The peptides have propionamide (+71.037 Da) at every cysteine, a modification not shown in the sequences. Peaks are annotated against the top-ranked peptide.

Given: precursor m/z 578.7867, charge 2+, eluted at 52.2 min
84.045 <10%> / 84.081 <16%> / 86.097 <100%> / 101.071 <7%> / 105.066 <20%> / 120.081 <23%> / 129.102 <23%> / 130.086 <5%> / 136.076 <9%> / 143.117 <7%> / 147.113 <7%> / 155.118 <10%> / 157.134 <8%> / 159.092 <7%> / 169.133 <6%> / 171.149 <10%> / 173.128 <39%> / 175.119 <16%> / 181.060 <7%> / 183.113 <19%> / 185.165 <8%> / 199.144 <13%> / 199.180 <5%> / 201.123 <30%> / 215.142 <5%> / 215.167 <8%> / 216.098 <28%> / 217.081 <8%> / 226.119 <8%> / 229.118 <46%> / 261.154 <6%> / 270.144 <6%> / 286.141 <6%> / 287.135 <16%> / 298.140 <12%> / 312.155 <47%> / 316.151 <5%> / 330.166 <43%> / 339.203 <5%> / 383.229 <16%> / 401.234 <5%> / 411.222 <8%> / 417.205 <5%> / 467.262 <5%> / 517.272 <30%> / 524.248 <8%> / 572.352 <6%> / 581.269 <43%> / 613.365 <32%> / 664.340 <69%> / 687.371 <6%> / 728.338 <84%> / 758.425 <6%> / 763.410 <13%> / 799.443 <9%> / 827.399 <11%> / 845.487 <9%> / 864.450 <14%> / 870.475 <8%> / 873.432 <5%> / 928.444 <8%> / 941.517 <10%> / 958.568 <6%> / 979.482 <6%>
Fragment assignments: y1 175.119; y4 524.248; y5 581.269; y6 728.338; y7 827.399; y8 928.444; b2 229.118; b3 330.166; y5-CH4SO 517.272; y6-CH4SO 664.340; y7-CH4SO 763.410; y8-CH4SO 864.450; y9-CH4SO 979.482; b3-H2O 312.155; b4-H2O 411.222; a2 201.123; int. DT 217.081; int. DTV-H2O 298.140; int. DTV 316.151; immonium L/I 86.097; immonium F 120.081
Peptide matches:
- LDTVFGTM(+15.99)TR 99%
Monoisotopic mass: 1155.5594 Da
Mass error: -0.5 ppm
Bonds covered: 6 of 9
From protein: Large ribosomal subunit protein uL4 C-terminal domain-containing protein (PANT1444_LOCUS7470, A0A7S0EDW9)
Observed mass: 1155.559 Da
Stretches of unproven order: L1-D2, T7-T9

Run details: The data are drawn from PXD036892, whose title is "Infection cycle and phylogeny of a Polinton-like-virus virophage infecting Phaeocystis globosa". Viral lysates: SDS lysis, SDS-PAGE and in-gel trypsin digestion, 60 min gradient. Cells: SDS lysis, bead beating and sonication, S-Trap in-solution trypsin digestion, 120 min gradient. Nano-LC-MS/MS on Q Exactive Plus or HF, positive mode, data-dependent HCD. Sample details: method: Q Exactive HF. Proteins were cut into peptides with trypsin. Fragmentation method: HCD.